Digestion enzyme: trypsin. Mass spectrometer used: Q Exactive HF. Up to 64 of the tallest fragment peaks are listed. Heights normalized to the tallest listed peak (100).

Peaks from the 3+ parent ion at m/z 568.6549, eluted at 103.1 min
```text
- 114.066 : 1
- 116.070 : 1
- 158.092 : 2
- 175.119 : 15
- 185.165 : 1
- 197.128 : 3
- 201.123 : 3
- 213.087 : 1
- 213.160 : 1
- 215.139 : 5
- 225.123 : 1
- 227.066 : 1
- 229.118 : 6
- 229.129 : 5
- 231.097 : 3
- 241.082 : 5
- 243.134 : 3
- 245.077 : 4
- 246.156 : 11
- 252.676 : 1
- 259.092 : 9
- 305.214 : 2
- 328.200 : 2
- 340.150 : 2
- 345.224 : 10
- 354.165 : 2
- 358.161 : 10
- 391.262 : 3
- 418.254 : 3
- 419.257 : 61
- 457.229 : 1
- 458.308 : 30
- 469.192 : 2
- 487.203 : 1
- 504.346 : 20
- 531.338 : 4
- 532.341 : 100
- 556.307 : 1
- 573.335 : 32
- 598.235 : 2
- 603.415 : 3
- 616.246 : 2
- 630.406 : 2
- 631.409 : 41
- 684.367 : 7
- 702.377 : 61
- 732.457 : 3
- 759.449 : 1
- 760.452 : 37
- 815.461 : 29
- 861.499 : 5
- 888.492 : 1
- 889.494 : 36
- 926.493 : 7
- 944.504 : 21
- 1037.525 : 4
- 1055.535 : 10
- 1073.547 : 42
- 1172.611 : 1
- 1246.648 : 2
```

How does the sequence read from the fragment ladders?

The precursor at m/z 568.6549 with charge 3+ has a neutral mass of 1702.943 Da.

y ions, from the C-terminus, starting at water plus a proton (19.018):
y1 175.119: +156.101 = R
y2 246.156: +71.037 = A
y3 345.224: +99.068 = V
y4 458.308: +113.084 = L/I
y5 573.335: +115.027 = D
y6 702.377: +129.042 = E
y7 815.461: +113.084 = L/I
y8 944.504: +129.043 = E
y9 1073.547: +129.043 = E
y10 1172.611: +99.064 = V
From: last y ion; to: whole peptide (MH+); difference: 531.34 = a gap that could be A + R, or L/I + N, or Q + V, after taking off the terminal +304.21

The b ions, taken from the N-terminus, build up from a proton (1.007):
b1 419.257: +418.250 = N with the terminal +304.21
b2 532.341: +113.084 = L/I
b3 631.409: +99.068 = V
b4 760.452: +129.043 = E
b5 889.494: +129.042 = E
b ion 1246.648: +357.154 = an open gap

matched_peptide = (tmtpro)-NIVEEIEDLVAR; calculated_mass = 1702.943 Da. Caveat: nothing in these steps tells L from I.

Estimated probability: 0.99
Peak assignments:
m/z 158.092: y1-NH3
m/z 175.119: y1
m/z 185.165: IV-CO internal
m/z 201.123: VE-CO internal
m/z 213.160: IV internal
m/z 215.139: EI-CO internal
m/z 225.123: EI-H2O internal
m/z 227.066: ED-H2O internal
m/z 229.118: VE internal
m/z 229.129: y2-NH3
m/z 231.097: EE-CO internal
m/z 241.082: EE-H2O internal
m/z 243.134: EI internal
m/z 245.077: ED internal
m/z 246.156: y2
m/z 259.092: EE internal
m/z 305.214: whole tag
m/z 328.200: y3-NH3
m/z 340.150: VEE-H2O internal
m/z 345.224: y3
m/z 358.161: VEE internal
m/z 391.262: a1
m/z 419.257: b1
m/z 457.229: EDLV internal
m/z 458.308: y4
m/z 487.203: EIED internal
m/z 504.346: a2
m/z 532.341: b2
m/z 556.307: y5-NH3
m/z 573.335: y5
m/z 603.415: a3
m/z 631.409: b3
m/z 684.367: y6-H2O
m/z 702.377: y6
m/z 732.457: a4
m/z 760.452: b4
m/z 815.461: y7
m/z 861.499: a5
m/z 889.494: b5
m/z 926.493: y8-H2O
m/z 944.504: y8
m/z 1055.535: y9-H2O
m/z 1073.547: y9
m/z 1172.611: y10
m/z 1246.648: b8